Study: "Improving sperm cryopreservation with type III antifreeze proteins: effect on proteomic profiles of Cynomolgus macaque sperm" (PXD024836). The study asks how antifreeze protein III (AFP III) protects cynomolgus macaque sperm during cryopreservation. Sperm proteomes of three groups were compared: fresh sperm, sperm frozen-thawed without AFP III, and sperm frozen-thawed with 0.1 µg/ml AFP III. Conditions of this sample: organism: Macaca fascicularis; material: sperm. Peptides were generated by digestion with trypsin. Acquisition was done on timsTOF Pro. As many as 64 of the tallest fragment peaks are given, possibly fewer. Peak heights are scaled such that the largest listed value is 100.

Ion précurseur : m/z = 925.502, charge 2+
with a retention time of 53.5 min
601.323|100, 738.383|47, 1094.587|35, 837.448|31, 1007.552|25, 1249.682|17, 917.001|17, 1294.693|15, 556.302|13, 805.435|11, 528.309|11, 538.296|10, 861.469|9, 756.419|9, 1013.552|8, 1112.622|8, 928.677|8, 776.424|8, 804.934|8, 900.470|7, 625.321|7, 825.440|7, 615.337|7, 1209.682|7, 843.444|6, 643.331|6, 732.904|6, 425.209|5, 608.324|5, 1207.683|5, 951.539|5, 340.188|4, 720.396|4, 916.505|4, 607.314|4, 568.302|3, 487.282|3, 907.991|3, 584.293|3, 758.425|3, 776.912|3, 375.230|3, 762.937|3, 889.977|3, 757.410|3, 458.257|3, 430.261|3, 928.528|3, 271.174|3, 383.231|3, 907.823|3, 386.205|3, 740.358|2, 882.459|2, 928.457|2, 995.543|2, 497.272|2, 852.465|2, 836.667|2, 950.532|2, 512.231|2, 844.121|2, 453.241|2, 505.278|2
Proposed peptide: AGLGSGLSLSGIVHPELSR (50%); alternatively AGLGSGLSLSGLVHPELSR (50%)
These differ only by I and L, which have the same mass.
Neutral mass: 1848.989 Da
Peak assignments under the best match:
* 375.230 = y3
* 601.323 = y5
* 738.383 = y6
* 837.448 = y7
* 950.532 = y8
* 1007.552 = y9
* 1094.587 = y10
* 1207.683 = y11
* 1294.693 = y12
* 732.904 = y14²⁺
* 776.424 = y15²⁺
* 804.934 = y16²⁺
* 861.469 = y17²⁺
* 889.977 = y18²⁺
* 386.205 = b5
* 556.302 = b7
* 643.331 = b8
* 756.419 = b9
* 843.444 = b10
* 900.470 = b11
* 1013.552 = b12
* 1112.622 = b13
* 1249.682 = b14
* 584.293 = y5-NH3
* 852.465 = y17-H2O²⁺
* 425.209 = b6-H2O
* 538.296 = b7-H2O
* 625.321 = b8-H2O
* 825.440 = b10-H2O
* 882.459 = b11-H2O
* 995.543 = b12-H2O
* 528.309 = a7
* 615.337 = a8
* 916.505 = prec-H2O²⁺
* 917.001 = prec-NH3²⁺
* 805.435 = y16²⁺ iso1